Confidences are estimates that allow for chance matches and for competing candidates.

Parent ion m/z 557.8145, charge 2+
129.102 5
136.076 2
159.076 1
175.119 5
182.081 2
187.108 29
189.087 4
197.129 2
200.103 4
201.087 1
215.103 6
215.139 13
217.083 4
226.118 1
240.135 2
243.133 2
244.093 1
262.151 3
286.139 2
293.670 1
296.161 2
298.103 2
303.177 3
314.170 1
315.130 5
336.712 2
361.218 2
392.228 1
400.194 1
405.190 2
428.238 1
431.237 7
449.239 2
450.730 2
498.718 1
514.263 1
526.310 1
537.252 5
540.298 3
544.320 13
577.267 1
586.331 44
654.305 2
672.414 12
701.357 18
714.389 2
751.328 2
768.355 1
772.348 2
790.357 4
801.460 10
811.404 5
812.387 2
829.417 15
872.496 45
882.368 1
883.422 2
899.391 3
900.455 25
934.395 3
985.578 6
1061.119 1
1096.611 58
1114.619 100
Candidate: EIAEKIQQR (0.99)
PTMs: none
Cleavages seen: 8 of 8
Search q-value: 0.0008
Taxon: Homo sapiens
Peaks accounted for:
m/z 175.119: y1
m/z 215.139: a2
m/z 243.133: b2
m/z 296.161: b3-H2O
m/z 303.177: y2
m/z 314.170: b3
m/z 336.712: y5++
m/z 392.228: y6-H2O++
m/z 428.238: y7-NH3++
m/z 431.237: y3
m/z 526.310: y4-H2O
m/z 544.320: y4
m/z 672.414: y5
m/z 801.460: y6
m/z 872.496: y7
m/z 985.578: y8
m/z 1114.619: p
Probable co-eluting peptide: DVAQDPQVSR [z=2] - b2 215.103, y2 262.151, b3 286.139, y3 361.218, y5 586.331, y6 701.357, y7 829.417, y8 900.455

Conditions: Species sampled: Homo sapiens. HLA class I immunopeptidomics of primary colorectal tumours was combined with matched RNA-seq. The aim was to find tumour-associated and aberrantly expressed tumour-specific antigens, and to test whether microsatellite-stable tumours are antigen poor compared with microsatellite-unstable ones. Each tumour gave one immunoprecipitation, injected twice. Experimental condition: material: primary tumor tissue (colon); clinical group: colorectal adenocarcinoma; extract: HLA class I peptides (W6/32 immunoprecipitation). Note that the peptides were measured with no protease digestion. Instrument | Orbitrap Ascend.